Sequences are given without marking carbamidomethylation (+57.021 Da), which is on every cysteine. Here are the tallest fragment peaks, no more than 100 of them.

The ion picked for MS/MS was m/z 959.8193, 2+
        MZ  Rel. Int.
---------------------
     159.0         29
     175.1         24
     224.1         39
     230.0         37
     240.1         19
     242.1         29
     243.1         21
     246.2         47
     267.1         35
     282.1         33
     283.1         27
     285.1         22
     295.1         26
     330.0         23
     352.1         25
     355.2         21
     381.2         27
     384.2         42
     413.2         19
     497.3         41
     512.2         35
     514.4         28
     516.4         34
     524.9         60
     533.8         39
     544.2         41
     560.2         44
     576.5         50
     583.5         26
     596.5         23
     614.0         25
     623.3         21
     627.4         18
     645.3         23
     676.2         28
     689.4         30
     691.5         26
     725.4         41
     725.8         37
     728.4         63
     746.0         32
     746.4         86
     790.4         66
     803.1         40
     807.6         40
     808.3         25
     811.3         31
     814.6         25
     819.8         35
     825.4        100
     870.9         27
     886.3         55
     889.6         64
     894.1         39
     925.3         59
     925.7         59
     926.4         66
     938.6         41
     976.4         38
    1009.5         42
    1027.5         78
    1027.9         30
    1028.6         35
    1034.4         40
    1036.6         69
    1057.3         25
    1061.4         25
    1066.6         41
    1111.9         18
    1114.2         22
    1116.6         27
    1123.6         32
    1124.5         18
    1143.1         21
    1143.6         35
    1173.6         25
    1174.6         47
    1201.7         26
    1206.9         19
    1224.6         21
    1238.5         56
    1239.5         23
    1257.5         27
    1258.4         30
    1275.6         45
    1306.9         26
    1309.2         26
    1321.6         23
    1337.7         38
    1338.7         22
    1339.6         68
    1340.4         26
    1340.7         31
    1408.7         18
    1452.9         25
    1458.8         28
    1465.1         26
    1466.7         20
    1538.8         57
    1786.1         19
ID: unassigned

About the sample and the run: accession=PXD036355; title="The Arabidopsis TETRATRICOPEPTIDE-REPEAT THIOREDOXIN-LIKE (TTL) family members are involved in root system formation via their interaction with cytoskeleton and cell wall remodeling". The sample was obtained from Arabidopsis thaliana. Recorded for this sample: material: seedlings (2-week-old); extract: anti-GFP immunoprecipitate. Digestion protease: trypsin. Source instrument: Orbitrap Fusion. MS2 resolution: low (0.5 m/z tolerance).